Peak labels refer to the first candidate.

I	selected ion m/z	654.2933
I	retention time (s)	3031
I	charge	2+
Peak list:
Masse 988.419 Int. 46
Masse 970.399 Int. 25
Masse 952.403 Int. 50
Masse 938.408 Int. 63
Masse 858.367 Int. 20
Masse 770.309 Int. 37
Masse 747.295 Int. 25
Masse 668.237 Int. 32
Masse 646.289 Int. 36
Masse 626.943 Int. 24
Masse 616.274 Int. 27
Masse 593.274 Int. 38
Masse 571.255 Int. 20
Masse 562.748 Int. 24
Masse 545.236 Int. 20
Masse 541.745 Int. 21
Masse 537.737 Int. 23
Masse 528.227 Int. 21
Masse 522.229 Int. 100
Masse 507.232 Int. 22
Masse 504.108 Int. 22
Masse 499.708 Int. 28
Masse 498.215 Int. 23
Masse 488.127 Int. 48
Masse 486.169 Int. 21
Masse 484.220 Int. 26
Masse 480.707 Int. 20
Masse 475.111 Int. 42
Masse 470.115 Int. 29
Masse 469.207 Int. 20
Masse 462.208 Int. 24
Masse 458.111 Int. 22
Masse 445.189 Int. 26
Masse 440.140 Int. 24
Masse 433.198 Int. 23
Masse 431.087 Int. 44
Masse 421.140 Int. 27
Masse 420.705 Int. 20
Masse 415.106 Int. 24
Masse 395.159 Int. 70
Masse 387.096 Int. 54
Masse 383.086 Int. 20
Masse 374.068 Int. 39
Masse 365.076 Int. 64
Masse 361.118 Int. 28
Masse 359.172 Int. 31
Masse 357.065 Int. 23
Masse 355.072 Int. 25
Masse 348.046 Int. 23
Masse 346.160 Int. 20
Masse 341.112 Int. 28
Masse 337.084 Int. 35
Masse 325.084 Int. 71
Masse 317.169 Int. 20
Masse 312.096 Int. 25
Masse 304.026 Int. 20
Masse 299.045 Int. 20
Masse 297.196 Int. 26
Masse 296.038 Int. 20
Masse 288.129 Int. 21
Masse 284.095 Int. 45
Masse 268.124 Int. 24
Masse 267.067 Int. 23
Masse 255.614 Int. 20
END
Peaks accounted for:
  616.27 y(4)
  288.13 y(2)-H2O
  545.24 b(5)
  469.21 y(3)
Leading candidate: DPQGFFFYWT
Assignment confidence: 0.90
Mods: none | Chemical formula: C67H78N12O16 | Share of listed intensity explained: 4% | Stretches of unproven order: D1-F5, Y8-T10

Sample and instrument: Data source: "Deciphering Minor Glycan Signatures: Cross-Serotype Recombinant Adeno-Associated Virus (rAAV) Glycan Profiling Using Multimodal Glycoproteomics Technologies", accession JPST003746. Proteins were cut into peptides with Asp-N. Instrument of acquisition: timsTOF fleX MALDI-2.